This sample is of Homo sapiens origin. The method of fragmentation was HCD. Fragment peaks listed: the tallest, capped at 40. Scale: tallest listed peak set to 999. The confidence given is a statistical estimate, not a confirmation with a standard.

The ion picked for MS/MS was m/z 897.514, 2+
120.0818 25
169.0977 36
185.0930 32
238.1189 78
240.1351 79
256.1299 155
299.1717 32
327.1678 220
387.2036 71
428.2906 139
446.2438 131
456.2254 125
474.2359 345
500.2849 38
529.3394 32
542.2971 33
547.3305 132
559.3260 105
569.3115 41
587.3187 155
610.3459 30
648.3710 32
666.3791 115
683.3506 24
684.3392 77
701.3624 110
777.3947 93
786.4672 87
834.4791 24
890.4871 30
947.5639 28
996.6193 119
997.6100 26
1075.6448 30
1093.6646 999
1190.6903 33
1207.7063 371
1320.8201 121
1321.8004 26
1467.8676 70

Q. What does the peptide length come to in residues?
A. 18 residues long.

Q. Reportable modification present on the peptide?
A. No modifications to list.

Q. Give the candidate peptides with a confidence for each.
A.
1. SPAAFINPPIGTVTPALK (prob. 99%)

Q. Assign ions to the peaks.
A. 1093.66 [y11+], 1207.71 [y12+], 474.24 [b5+], 327.17 [b4+], 587.32 [b6+], 256.13 [b3+], 428.29 [y4+], 547.33 [y11++], 446.24 [a5+], 456.23 [b5-H2O+], 996.62 [y10+], 701.36 [b7+], 559.33 [a6+], 786.47 [y8+], 240.14 [int PAA], 238.12 [b3-H2O+], 684.34 [b7-NH3+], 387.20 [int PAAF], 1467.87 [y14+], 569.31 [b6-H2O+], 500.28 [int PAAFI], 169.10 [int PA], 1190.69 [y12-NH3+], 299.17 [a4+], 529.34 [y5+], 185.09 [b2+], 1075.64 [y11-H2O+], 120.08 [imm(F)], 683.35 [b7-H2O+]

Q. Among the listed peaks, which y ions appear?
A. y4, y5, y8, y10, y11, y12 and y14.